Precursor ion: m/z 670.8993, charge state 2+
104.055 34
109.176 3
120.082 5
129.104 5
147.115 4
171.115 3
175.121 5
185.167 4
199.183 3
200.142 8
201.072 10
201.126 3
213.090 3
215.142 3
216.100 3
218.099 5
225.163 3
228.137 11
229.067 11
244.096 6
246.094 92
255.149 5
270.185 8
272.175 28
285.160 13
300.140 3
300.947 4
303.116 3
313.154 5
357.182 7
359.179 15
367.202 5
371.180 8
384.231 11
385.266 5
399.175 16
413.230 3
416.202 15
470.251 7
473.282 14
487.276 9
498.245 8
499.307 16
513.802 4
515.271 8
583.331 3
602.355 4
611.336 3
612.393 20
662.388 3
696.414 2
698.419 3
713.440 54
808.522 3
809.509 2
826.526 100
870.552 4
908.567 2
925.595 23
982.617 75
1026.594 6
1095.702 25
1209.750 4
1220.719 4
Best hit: MNLGVLTLNIPR (weak); or MNLGVLTLNLPR (weak)
The I/L forms fit the peaks equally well.
Ion assignments for the first candidate: [(104.055, "imm. M"), (171.115, "internal LG"), (175.121, "y1"), (200.142, "internal NL-CO"), (215.142, "internal LT"), (218.099, "a2"), (228.137, "internal NL"), (229.067, "b2-NH3"), (246.094, "b2"), (255.149, "y2-NH3"), (270.185, "internal LGV"), (272.175, "y2"), (285.160, "internal NLG"), (359.179, "b3"), (384.231, "internal NLGV"), (399.175, "b4-NH3"), (416.202, "b4"), (487.276, "a5"), (498.245, "b5-NH3"), (499.307, "y4"), (515.271, "b5"), (611.336, "b6-NH3"), (612.393, "y5"), (662.388, "p-NH3²⁺"), (696.414, "y6-NH3"), (713.440, "y6"), (808.522, "y7-H2O"), (826.526, "y7"), (908.567, "y8-NH3"), (925.595, "y8"), (982.617, "y9"), (1095.702, "y10"), (1209.750, "y11")]

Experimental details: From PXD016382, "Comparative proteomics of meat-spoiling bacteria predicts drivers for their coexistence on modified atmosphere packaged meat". Sample conditions: material: bacterial cells; medium: meat simulation medium; time: exponential growth phase. Protein cleavage by trypsin. Run on Q Exactive HF-X, fragmented with HCD.